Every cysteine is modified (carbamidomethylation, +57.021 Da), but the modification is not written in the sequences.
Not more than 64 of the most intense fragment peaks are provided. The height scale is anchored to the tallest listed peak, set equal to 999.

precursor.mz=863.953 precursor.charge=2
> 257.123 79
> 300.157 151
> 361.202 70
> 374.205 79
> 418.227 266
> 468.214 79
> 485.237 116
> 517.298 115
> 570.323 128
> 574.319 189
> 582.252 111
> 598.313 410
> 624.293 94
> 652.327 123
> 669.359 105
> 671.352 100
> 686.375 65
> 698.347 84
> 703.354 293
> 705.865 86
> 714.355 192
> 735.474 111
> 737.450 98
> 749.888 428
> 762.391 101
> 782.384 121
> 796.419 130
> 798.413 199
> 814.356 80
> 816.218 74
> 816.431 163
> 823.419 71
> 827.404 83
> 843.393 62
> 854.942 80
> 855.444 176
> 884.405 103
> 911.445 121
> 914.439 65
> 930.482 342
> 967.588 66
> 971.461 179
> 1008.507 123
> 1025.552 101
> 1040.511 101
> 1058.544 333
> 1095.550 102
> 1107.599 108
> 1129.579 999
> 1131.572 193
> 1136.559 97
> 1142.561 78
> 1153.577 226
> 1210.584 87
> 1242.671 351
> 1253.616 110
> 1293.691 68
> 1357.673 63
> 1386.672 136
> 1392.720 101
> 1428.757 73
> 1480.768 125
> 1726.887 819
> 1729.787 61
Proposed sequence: DLAGQIAQNIEGVGDVK
Match probability: 0.99
Modified residues: none | Bond coverage: 12 of 16 | Precursor neutral mass: 1725.891 Da | Residues whose order the peaks leave open: D1-L2, G4-Q5, D15-K17
Fragment matches:
int AGQ	257.123
b3	300.157
y3	361.202
y4	418.227
b5-NH3	468.214
b5	485.237
y5	517.298
a6	570.323
y6	574.319
b6	598.313
b7-NH3	652.327
b7	669.359
y7	703.354
y14-NH3²⁺	705.865
y15²⁺	749.888
y8	816.431
p-H2O²⁺	854.942
p-NH3²⁺	855.444
b9	911.445
y9	930.482
y10-H2O	1040.511
y10	1058.544
y11	1129.579
b11-NH3	1136.559
b11	1153.577
b12	1210.584
y12	1242.671
y15-H2O	1480.768
p	1726.887

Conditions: Proteolysis was carried out with trypsin. Instrument | timsTOF Pro.